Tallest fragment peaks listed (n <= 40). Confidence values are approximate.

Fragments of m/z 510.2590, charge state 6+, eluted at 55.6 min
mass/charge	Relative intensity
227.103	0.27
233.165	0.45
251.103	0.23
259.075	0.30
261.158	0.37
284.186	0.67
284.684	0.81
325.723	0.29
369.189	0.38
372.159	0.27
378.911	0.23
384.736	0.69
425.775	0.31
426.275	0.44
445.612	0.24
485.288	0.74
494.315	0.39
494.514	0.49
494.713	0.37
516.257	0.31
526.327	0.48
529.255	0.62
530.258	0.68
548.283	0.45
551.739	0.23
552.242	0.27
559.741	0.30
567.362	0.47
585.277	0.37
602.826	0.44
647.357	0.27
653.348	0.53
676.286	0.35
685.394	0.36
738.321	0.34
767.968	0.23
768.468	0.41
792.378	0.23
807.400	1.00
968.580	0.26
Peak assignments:
y5 567.36
y5(2+) 284.19
y11(2+) 602.83
y12(2+) +T 653.35
Possible identities: {"ATSPEVHYTVFDYQLTAADKDHGHLLK": "60%"}
Precursor neutral mass: 3055.510 Da

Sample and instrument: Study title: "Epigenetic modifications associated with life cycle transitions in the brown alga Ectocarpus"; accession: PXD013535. The analysed material came from Ectocarpus siliculosus. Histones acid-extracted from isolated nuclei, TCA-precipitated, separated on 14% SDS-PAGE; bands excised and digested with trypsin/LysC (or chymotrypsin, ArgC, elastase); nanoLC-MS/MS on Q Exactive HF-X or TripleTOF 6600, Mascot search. The sample: strain: Ec32; material: histones from isolated nuclei; extract: acid-extracted histones, SDS-PAGE gel band, protease digest. enzyme=trypsin. These are HCD spectra acquired on Q Exactive HF-X.